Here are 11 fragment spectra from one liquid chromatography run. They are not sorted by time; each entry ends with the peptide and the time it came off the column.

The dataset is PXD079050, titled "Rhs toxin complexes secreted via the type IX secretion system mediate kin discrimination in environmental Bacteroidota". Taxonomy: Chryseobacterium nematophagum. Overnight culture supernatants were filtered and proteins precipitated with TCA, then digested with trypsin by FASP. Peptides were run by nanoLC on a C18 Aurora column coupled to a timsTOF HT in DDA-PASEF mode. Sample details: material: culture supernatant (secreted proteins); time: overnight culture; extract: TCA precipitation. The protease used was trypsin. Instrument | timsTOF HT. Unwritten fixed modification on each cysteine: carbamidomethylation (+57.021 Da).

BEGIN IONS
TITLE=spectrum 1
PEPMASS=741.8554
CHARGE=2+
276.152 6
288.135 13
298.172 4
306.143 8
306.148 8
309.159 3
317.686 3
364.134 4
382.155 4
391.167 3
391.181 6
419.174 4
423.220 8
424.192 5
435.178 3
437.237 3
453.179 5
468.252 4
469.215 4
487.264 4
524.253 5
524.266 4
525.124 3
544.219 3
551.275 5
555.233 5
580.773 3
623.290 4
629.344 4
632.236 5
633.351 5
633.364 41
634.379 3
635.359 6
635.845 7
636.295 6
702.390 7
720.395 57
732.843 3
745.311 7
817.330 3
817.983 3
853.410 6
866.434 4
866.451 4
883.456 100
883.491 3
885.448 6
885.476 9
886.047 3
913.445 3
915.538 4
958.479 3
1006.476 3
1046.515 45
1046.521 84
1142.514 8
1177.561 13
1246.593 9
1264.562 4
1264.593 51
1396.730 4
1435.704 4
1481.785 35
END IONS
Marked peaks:
- y2, 276.152
- y3, 423.220
- y5, 633.364
- y6, 720.395
- y7, 883.456
- y8, 1046.521
- y9, 1177.561
- y10, 1264.593
- b3, 306.143
- y6-H2O, 702.390
- y7-NH3, 866.434
- y9-NH3^2+, 580.773
- y10-H2O, 1246.593
- b3-H2O, 288.135
- b4-H2O, 419.174
- b6-H2O, 745.311
- precursor-H2O^2+, 732.843
Best hit: AFSMYYSPIFEK
Probability: 99%
Lower-ranked matches: nothing close
tR = 50.0 min

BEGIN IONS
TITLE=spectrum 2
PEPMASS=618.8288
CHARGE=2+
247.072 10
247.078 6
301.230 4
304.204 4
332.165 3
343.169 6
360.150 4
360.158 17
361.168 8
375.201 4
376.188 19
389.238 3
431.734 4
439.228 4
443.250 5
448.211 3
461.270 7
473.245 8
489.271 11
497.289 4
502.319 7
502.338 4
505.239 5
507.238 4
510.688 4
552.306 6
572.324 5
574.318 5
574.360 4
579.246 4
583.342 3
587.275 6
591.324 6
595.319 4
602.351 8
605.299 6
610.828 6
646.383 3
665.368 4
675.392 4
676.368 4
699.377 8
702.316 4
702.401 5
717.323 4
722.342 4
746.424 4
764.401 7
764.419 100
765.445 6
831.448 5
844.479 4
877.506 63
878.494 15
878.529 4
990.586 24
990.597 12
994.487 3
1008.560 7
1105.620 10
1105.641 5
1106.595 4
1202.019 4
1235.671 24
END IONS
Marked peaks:
- y3, 389.238
- y4, 502.319
- y6, 764.419
- y7, 877.506
- y8, 990.586
- y9, 1105.620
- b2, 247.072
- b3, 360.158
- b4, 473.245
- b6-H2O, 717.323
- a3, 332.165
- internal-IFD, 376.188
- internal-DIIF, 489.271
Best hit: MDIIFDLIEK
Probability: 99%
Lower-ranked matches: nothing close
tR = 61.3 min

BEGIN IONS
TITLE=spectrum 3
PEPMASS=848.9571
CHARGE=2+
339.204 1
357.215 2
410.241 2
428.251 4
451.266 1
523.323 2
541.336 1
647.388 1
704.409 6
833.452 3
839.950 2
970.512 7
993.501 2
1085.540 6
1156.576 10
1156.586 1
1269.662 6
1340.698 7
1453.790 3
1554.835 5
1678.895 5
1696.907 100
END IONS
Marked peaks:
- y3, 451.266
- y5, 647.388
- y6, 704.409
- y7, 833.452
- y8, 970.512
- y9, 1085.540
- y10, 1156.576
- y11, 1269.662
- y12, 1340.698
- y13, 1453.790
- y14, 1554.835
- b4, 357.215
- b5, 428.251
- b6, 541.336
- b10, 993.501
- b4-H2O, 339.204
- b5-H2O, 410.241
- b6-H2O, 523.323
- precursor-H2O^2+, 839.950
- precursor, 1696.907
Best hit: AATIAIADHEGPVYLR
Probability: 99%
Lower-ranked matches: nothing close
tR = 38.4 min

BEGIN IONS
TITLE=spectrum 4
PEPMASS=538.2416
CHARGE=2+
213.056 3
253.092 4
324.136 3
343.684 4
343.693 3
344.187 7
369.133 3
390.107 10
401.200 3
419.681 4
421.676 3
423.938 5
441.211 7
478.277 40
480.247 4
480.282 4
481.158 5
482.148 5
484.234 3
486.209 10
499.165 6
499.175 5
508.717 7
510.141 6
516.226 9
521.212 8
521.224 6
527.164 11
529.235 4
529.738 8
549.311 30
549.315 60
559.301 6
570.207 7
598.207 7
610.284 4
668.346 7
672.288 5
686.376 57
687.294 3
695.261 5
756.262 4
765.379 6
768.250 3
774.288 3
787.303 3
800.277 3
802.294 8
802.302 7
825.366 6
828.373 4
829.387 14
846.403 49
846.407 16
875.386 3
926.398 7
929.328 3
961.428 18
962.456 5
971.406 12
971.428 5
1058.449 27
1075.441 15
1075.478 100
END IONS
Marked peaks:
- y4, 478.277
- y5, 549.315
- y6, 686.376
- y6^2+, 343.693
- y7, 846.403
- y8, 961.428
- b3, 390.107
- b4, 527.164
- b5, 598.207
- b7, 802.294
- y7-NH3, 829.387
- b4-NH3, 510.141
- a4, 499.175
- a5, 570.207
- precursor-H2O^2+, 529.235
- precursor, 1075.478
- internal-CHA, 369.133
Best hit: NDCHAGFVR
Probability: 99%
Lower-ranked matches: nothing close
tR = 19.9 min

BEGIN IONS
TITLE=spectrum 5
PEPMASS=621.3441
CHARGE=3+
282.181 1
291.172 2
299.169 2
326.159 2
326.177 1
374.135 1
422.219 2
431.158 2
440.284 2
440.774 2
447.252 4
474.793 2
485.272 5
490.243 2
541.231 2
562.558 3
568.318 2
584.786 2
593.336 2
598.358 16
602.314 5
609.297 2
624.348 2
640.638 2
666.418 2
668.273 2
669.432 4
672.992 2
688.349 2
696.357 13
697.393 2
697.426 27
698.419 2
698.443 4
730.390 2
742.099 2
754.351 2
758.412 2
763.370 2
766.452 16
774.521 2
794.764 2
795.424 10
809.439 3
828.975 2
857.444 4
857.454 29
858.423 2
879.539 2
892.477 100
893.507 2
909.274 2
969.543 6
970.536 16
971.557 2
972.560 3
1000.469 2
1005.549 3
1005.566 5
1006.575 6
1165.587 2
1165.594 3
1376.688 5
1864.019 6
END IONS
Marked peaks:
- y6, 696.357
- y7, 795.424
- y8, 892.477
- y9, 1005.566
- y10, 1165.594
- b5, 485.272
- b6, 598.358
- b7, 697.426
- b8, 857.454
- b9, 970.536
- a7, 669.432
Best hit: KGDIALVCLPVEYISGK
Probability: 99%
Lower-ranked matches: nothing close
tR = 52.9 min

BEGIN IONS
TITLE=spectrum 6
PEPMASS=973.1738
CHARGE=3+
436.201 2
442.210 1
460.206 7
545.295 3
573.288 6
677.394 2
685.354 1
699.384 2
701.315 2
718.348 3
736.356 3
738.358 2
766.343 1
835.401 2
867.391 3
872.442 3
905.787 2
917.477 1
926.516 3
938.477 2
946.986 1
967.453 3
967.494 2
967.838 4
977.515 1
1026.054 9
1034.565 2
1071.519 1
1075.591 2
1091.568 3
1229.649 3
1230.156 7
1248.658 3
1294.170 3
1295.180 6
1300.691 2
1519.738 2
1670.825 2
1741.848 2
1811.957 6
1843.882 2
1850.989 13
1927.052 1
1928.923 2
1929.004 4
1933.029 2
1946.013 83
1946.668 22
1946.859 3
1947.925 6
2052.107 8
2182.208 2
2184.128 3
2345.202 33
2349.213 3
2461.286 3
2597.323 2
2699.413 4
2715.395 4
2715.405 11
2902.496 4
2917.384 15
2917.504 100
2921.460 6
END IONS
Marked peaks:
- y4, 436.201
- y6, 677.394
- y10, 1034.565
- y12, 1248.658
- y17, 1850.989
- y19^2+, 1026.054
- y20^2+, 1091.568
- y21, 2345.202
- y22^2+, 1229.649
- y23^2+, 1294.170
- y24, 2715.395
- b4, 460.206
- b5, 573.288
- b6, 736.356
- b7, 867.391
- b14^2+, 835.401
- b19^2+, 1071.519
- b23, 2597.323
- y17-NH3^2+, 917.477
- y18-NH3, 1933.029
- b6-H2O, 718.348
- a5, 545.295
- precursor-NH3^3+, 967.494
- precursor, 2917.504
- y22^2+ iso1, 1230.156
Best hit: TTQEIYMTVPDKYVTLSNGVLKDSSK
Probability: 99%
Lower-ranked matches: nothing close
tR = 45.8 min

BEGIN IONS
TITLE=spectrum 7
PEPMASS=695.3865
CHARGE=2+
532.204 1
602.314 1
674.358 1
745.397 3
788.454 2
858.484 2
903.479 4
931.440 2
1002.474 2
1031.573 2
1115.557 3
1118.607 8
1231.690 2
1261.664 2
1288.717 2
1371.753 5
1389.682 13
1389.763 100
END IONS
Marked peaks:
- y7, 788.454
- y8, 903.479
- y9, 1031.573
- y10, 1118.607
- y11, 1231.690
- y12, 1288.717
- b6, 602.314
- b9, 931.440
- b10, 1002.474
- b11, 1115.557
- precursor, 1389.763
Best hit: TGISKDEAEALKK
Probability: 99%
Lower-ranked matches: nothing close
tR = 21.3 min

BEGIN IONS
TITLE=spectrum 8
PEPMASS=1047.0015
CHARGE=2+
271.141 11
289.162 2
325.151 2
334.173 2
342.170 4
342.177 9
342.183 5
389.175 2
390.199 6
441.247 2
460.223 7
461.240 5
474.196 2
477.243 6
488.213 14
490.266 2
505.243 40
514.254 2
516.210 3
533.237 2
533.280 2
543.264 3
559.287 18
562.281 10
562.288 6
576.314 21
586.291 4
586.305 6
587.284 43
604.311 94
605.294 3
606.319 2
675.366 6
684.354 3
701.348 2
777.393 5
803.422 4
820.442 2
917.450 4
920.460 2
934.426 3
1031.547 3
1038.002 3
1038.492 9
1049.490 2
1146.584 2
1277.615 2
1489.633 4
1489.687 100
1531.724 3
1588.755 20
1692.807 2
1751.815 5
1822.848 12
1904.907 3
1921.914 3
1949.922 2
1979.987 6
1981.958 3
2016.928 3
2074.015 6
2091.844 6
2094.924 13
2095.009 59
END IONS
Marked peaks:
- y3, 390.199
- y4, 461.240
- y5, 562.281
- y6, 675.366
- y7, 803.422
- y9, 1031.547
- y10, 1146.584
- y11, 1277.615
- y13, 1489.687
- y14, 1588.755
- y15, 1751.815
- y16, 1822.848
- y17, 1921.914
- b3, 271.141
- b4, 342.177
- b5, 505.243
- b6, 604.311
- b14, 1531.724
- y17-NH3, 1904.907
- b4-NH3, 325.151
- b5-NH3, 488.213
- b6-H2O, 586.305
- b6-NH3, 587.284
- a5, 477.243
- a6, 576.314
- precursor-H2O^2+, 1038.002
- precursor-NH3^2+, 1038.492
Best hit: NGVAYVPDMDLDQITAENK
Probability: 99%
Lower-ranked matches: nothing close
tR = 47.7 min

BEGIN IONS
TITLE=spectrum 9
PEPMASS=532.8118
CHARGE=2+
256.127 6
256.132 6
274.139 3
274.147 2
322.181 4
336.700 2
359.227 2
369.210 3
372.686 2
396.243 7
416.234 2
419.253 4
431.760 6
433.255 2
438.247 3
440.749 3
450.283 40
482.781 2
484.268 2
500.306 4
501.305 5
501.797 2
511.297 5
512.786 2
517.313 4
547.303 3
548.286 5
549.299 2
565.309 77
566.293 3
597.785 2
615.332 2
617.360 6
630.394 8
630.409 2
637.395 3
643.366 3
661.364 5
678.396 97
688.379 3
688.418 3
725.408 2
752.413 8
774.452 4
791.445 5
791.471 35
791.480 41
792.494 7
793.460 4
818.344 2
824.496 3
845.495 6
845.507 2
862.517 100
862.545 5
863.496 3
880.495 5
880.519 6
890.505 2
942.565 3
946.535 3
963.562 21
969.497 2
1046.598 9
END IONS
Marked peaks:
- y2, 322.181
- y3, 450.283
- y4, 565.309
- y5, 678.396
- y6, 791.480
- y6^2+, 396.243
- y7, 862.517
- y7^2+, 431.760
- y8, 963.562
- b3, 274.139
- b5, 500.306
- b6, 615.332
- b8, 890.505
- y3-NH3, 433.255
- y4-H2O, 547.303
- y4-NH3, 548.286
- y5-NH3, 661.364
- y6-NH3, 774.452
- y7-NH3, 845.495
- y8-NH3, 946.535
- b3-H2O, 256.127
- b4-H2O, 369.210
- b7-H2O, 725.408
Best hit: TTALLDKFR
Probability: 99%
Lower-ranked matches: nothing close
tR = 33.5 min

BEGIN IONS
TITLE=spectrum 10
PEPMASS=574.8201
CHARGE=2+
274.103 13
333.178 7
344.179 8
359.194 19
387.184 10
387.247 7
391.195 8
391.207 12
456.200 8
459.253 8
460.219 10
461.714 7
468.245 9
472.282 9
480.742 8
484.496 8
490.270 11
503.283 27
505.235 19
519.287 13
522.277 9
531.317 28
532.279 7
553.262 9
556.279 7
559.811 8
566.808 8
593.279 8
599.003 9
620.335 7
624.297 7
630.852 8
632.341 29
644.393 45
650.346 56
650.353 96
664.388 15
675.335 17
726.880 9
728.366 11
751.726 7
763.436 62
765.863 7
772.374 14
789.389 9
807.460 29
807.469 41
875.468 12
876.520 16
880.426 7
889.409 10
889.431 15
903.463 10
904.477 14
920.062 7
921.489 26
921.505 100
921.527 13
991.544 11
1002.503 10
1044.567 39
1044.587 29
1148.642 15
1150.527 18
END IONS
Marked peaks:
- y3, 333.178
- y5, 531.317
- y6, 644.393
- y7, 807.460
- y8, 921.505
- b4, 505.235
- y8-NH3, 904.477
- internal-LNY, 391.195
Best hit: NLNYLVVGEK
Probability: 99%
Lower-ranked matches: nothing close
Probably co-isolated: TGDLIFTGTPK, charge 2, m/z 575.31; its peaks: b3 274.103, y5 503.283, y6 650.353, y7 763.436, y8 876.520, y9 991.544
tR = 37.8 min

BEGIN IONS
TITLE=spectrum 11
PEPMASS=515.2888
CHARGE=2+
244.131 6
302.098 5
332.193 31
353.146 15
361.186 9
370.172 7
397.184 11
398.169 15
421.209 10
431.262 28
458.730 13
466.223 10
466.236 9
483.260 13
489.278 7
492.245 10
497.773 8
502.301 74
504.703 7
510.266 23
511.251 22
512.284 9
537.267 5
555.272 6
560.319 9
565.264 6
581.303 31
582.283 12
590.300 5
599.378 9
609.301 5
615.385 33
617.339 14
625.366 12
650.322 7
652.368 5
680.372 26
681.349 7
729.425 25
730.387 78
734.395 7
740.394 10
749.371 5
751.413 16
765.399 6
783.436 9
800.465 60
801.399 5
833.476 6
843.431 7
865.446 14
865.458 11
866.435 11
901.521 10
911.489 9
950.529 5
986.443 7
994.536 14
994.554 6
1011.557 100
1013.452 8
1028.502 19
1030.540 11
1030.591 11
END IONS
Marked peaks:
- y3, 332.193
- y4, 431.262
- y5, 502.301
- y6, 615.385
- y7, 729.425
- y8, 800.465
- y9, 901.521
- y2-NH3, 244.131
- y8-NH3, 783.436
- b4-H2O, 397.184
- b4-NH3, 398.169
- b5-H2O, 510.266
- b5-NH3, 511.251
- b6-H2O, 581.303
- b7-H2O, 680.372
- b8-H2O, 751.413
- b9-H2O, 865.458
- b9-NH3, 866.435
Best hit: QTANIAVANK
Probability: 99%
Lower-ranked matches: nothing close
tR = 21.6 min